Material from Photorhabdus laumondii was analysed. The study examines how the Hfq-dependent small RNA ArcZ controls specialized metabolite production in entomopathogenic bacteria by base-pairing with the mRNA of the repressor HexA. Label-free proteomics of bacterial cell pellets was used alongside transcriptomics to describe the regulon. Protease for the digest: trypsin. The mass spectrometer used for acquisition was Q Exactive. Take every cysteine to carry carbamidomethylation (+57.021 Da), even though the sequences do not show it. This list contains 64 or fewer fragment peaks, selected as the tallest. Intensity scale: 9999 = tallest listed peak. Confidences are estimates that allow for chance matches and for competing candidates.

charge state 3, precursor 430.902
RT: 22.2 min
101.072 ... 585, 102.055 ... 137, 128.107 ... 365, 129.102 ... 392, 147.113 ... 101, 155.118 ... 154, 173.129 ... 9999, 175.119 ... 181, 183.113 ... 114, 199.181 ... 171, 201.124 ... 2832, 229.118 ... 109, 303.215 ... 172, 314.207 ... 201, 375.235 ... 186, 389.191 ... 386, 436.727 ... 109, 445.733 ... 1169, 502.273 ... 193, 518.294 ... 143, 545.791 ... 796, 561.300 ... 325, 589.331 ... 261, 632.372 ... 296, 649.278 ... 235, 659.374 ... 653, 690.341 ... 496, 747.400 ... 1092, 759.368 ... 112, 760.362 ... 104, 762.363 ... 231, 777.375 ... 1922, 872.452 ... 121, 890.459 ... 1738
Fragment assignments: 147.113 = y1 +K; 303.215 = y2 +R; 561.300 = y4 +EE; 690.341 = y5 +E; 777.375 = y6 +S; 389.191 = y6 2+; 890.459 = y7 +L; 445.733 = y7 2+; 502.273 = y8 2+ +I; 545.791 = y9 2+ +S; 201.124 = b2 +TV; 129.102 = y1-H2O; 759.368 = y6-H2O; 872.452 = y7-H2O; 436.727 = y7-H2O 2+; 183.113 = b2-H2O; 173.129 = a2; 314.207 = internal SIL; 102.055 = E immonium; 760.362 = y6-H2O isotope
Best hit: TVSILSEEERK
Conf.: almost certain
Theoretical neutral mass: 1289.6827 Da
Protein match: Proline iminopeptidase (pip, A0A6L9JPC1)
Position in protein: 165-175
Species: Photorhabdus laumondii
Observed mass: 1289.684 Da